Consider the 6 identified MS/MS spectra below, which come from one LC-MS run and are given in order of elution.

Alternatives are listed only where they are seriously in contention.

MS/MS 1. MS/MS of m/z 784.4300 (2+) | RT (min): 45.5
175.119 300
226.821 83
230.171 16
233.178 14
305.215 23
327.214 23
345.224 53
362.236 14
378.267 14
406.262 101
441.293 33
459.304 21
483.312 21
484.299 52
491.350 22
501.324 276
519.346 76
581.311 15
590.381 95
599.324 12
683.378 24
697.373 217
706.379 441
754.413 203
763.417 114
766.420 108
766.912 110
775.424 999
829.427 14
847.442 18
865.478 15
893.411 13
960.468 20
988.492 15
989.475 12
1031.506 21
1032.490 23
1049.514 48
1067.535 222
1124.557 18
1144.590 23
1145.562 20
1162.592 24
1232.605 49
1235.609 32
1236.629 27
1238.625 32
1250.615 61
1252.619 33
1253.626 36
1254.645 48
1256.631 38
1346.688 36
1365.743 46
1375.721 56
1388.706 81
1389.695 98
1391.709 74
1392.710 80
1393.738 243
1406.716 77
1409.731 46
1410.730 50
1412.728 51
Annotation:
175.12 → y1
501.32 → y4
847.44 → y8
1049.51 → y10
1162.59 → y11
406.26 → b1
519.35 → b2
590.38 → b3
865.48 → b6
1067.54 → b8
1124.56 → b9
1393.74 → b11
697.37 → b11(2+)
483.31 → y4-18
484.30 → y4-17
599.32 → y5-17
829.43 → y8-18
960.47 → y9-18
1031.51 → y10-18
1032.49 → y10-17
1144.59 → y11-18
1145.56 → y11-17
1375.72 → b11-18
378.27 → a1
491.35 → a2
1365.74 → a11
775.42 → parent-18(2+)
327.21 → internal GLR
305.22 → tag ion
Proposed sequence: (+304.21)-TIAMGSSDGLRR, very strong
Modified residues: a TMTpro tag on the N-terminus | Intensity explained: 58% | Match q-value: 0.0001 | Measured neutral mass: 1566.845 Da

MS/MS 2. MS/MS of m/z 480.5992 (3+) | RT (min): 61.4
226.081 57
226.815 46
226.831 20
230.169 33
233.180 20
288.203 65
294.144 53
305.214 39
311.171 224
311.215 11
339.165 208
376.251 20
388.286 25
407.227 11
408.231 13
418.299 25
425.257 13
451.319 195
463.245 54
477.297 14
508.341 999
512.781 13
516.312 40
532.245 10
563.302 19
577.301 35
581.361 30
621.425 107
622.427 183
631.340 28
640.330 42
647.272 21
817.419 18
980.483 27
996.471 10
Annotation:
532.25 → y4
647.27 → y5
418.30 → b1
581.36 → b2
305.21 → tag ion
Proposed sequence: (+304.21)-IYLVDQNDR, strong
Modified residues: a TMTpro tag on the N-terminus | Intensity explained: 5% | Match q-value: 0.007 | Measured neutral mass: 1438.776 Da

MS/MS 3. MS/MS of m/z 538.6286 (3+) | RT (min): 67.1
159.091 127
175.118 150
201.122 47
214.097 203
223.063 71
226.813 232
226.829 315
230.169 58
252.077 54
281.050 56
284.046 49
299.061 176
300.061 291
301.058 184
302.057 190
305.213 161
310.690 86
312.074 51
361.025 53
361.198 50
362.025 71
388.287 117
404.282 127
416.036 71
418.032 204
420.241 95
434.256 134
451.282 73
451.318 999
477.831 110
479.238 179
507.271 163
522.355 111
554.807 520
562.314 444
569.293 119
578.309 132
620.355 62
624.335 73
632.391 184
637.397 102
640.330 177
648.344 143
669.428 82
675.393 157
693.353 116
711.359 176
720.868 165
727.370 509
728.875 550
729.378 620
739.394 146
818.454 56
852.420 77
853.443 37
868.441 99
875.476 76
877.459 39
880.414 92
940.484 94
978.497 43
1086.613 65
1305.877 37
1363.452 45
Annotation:
175.12 → y1
361.20 → y2
569.29 → y4
640.33 → y5
739.39 → y6
868.44 → y7
434.26 → b1
562.31 → b2
675.39 → b3
875.48 → b5
159.09 → immonium W
305.21 → tag ion
Proposed sequence: (+304.21)-EQLAEVAAHWR, very strong
Modified residues: a TMTpro tag on the N-terminus | Intensity explained: 18% | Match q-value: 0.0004 | Measured neutral mass: 1612.864 Da

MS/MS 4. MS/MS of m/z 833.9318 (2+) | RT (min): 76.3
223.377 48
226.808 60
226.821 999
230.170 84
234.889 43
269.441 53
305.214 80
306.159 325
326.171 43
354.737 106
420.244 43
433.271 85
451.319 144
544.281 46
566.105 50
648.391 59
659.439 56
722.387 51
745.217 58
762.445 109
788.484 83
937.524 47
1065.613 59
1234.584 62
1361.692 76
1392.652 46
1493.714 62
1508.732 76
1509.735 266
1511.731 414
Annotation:
306.16 → y2
1234.58 → y10
433.27 → b1
659.44 → b3
788.48 → b4
1361.69 → b9
305.21 → tag ion
Proposed sequence: (+304.21)-QLLEQMQADMR, strong
Modified residues: a TMTpro tag on the N-terminus | Intensity explained: 21% | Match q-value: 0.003 | Measured neutral mass: 1665.849 Da

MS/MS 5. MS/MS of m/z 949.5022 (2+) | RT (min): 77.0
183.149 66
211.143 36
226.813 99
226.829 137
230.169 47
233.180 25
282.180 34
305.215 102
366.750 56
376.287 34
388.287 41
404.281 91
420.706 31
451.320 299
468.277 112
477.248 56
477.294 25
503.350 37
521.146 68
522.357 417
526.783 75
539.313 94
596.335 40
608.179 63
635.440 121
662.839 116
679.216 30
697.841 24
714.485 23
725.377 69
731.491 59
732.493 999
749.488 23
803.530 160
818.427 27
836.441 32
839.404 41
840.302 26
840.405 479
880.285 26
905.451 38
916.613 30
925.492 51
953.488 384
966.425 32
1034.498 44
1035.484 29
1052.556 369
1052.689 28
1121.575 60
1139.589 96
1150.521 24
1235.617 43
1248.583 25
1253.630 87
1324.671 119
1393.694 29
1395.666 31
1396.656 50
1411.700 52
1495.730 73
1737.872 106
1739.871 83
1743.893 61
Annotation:
818.43 → y8
905.45 → y9
1034.50 → y10
1248.58 → y12
1395.67 → y13
404.28 → b1
503.35 → b2
749.49 → b4
731.49 → b4-18
376.29 → a1
305.22 → tag ion
Proposed sequence: (+304.21)-VVFVDESPMAVASSR, strong
Modified residues: a TMTpro tag on the N-terminus | Intensity explained: 8% | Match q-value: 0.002 | Measured neutral mass: 1896.990 Da

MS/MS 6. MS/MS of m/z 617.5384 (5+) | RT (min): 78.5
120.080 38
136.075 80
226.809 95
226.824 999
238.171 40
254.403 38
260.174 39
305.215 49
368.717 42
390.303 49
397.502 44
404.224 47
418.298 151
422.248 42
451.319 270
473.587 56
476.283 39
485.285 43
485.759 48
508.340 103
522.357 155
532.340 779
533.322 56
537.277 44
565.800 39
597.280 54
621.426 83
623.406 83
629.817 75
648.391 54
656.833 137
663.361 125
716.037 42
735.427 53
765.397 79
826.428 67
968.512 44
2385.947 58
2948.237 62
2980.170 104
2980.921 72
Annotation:
451.32 → y1
522.36 → y2
418.30 → b1
533.32 → b2
404.22 → b4(2+)
485.76 → b5(2+)
656.83 → b8(2+)
390.30 → a1
136.08 → immonium Y
305.22 → tag ion
Proposed sequence: (+304.21)-LDHHYLNDIPGLENPTSEVLAK(+304.21), strong
Modified residues: a TMTpro tag on the N-terminus and a TMTpro tag on K22 | Intensity explained: 23% | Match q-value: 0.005 | Measured neutral mass: 3082.656 Da

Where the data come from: Proteins were proteolysed with trypsin. MS instrument: Orbitrap Fusion Lumos.